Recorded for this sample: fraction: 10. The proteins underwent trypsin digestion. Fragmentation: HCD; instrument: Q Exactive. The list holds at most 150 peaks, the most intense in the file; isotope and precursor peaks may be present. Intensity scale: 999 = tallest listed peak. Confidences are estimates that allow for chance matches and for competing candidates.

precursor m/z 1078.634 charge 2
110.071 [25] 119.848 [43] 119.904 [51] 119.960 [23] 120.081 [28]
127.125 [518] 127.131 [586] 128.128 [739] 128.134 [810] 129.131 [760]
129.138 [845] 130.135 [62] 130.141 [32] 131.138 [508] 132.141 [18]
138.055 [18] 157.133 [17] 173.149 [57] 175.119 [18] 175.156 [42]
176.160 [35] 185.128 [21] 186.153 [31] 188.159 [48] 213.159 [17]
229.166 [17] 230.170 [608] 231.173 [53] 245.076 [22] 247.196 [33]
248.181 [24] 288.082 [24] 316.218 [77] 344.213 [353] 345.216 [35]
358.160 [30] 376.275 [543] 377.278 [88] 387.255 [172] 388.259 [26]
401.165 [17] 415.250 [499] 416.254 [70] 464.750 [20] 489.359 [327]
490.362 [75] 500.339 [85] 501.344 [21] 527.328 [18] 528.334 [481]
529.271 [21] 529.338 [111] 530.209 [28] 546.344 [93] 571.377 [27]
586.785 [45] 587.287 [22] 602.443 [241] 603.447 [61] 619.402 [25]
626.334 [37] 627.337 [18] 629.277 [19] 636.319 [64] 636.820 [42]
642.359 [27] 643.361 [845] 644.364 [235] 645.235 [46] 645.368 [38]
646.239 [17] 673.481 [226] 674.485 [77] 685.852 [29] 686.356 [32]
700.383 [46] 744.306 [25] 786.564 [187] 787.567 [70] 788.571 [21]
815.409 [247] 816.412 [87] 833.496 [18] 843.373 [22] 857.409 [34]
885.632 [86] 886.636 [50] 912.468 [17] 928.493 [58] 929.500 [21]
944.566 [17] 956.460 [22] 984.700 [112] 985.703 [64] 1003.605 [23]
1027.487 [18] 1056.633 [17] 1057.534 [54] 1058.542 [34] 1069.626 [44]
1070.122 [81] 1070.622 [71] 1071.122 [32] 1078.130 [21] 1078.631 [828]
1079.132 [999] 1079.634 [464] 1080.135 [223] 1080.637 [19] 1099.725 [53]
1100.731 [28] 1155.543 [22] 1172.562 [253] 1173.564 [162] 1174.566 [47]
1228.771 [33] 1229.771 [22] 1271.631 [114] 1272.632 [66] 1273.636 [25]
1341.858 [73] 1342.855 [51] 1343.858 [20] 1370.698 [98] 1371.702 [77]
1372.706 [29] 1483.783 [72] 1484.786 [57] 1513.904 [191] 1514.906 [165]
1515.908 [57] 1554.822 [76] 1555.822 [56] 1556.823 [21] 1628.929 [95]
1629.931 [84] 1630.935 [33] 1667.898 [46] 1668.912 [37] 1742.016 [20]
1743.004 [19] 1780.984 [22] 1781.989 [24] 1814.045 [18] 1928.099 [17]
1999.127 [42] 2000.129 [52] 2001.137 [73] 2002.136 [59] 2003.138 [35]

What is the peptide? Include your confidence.
(+229.16)-NALN(+0.98)GDLEDVVLALLK(+229.16) (0.99)

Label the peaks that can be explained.
y_1 376.28 | y_2 489.36 | y_3 602.44 | y_4 673.48 | y_5 786.56 | y_6 885.63 | y_7 984.70 | y_8 1099.73 | y_9 1228.77 | y_10 1341.86 | y_12 1513.90 | y_13 1628.93 | y_14 1742.02 | b_1 344.21 | b_2 415.25 | b_3 528.33 | b_4 643.36 | b_5 700.38 | b_6 815.41 | b_7 928.49 | b_8 1057.53 | b_9 1172.56 | b_10 1271.63 | b_11 1370.70 | b_12 1483.78 | b_13 1554.82 | b_14 1667.90 | b_15 1780.98 | b_4-NH3 626.33 | b_9-NH3 1155.54 | a_1 316.22 | a_2 387.26 | a_3 500.34 | p-H2O++ 1069.63 | p-NH3++ 1070.12 | p++ 1078.63 | int(AL-CO) 157.13 | int(AL) 185.13 | int(VL) 213.16 | int(ED) 245.08 | int(N(+0.98)GD) 288.08 | int(DLE) 358.16 | int(LN(+0.98)GD) 401.17 | whole tag 230.17 | reporter 127.13 | reporter 127.13 | reporter 128.13 | reporter 128.13 | reporter 129.13 | reporter 129.14 | reporter 130.14 | reporter 130.14 | reporter 131.14 | reporter isotope 132.14 | whole tag isotope 231.17 | b_1 isotope 345.22 | y_1 isotope 377.28 | a_2 isotope 388.26 | b_2 isotope 416.25 | y_2 isotope 490.36 | a_3 isotope 501.34 | b_3 isotope 529.34 | y_3 isotope 603.45 | b_4-NH3 isotope 627.34 | b_4 isotope 644.36 | b_4 2nd isotope 645.37 | y_4 isotope 674.49 | y_5 isotope 787.57 | y_5 2nd isotope 788.57 | b_6 isotope 816.41 | y_6 isotope 886.64 | b_7 isotope 929.50 | y_7 isotope 985.70 | b_8 isotope 1058.54 | p-NH3++ isotope 1070.62 | p-NH3++ 2nd isotope 1071.12 | p++ isotope 1079.13 | p++ 2nd isotope 1079.63 | p++ 3rd isotope 1080.14 | y_8 isotope 1100.73 | b_9 isotope 1173.56 | b_9 2nd isotope 1174.57 | y_9 isotope 1229.77 | b_10 isotope 1272.63 | b_10 2nd isotope 1273.64 | y_10 isotope 1342.86 | y_10 2nd isotope 1343.86 | b_11 isotope 1371.70 | b_11 2nd isotope 1372.71 | b_12 isotope 1484.79 | y_12 isotope 1514.91 | y_12 2nd isotope 1515.91 | b_13 isotope 1555.82 | b_13 2nd isotope 1556.82 | y_13 isotope 1629.93 | y_13 2nd isotope 1630.94 | b_14 isotope 1668.91 | b_15 isotope 1781.99

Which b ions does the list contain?
b1, b2, b3, b4, b5, b6, b7, b8, b9, b10, b11, b12, b13, b14 and b15.

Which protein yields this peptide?
Annexin (ANXA1, A0A669D2R2), residues 115 to 130.

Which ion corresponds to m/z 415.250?
The ion at m/z 415.250 is b_2, corresponding to the first 2 residues (NA), charge 1+.

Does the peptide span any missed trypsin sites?
None were missed.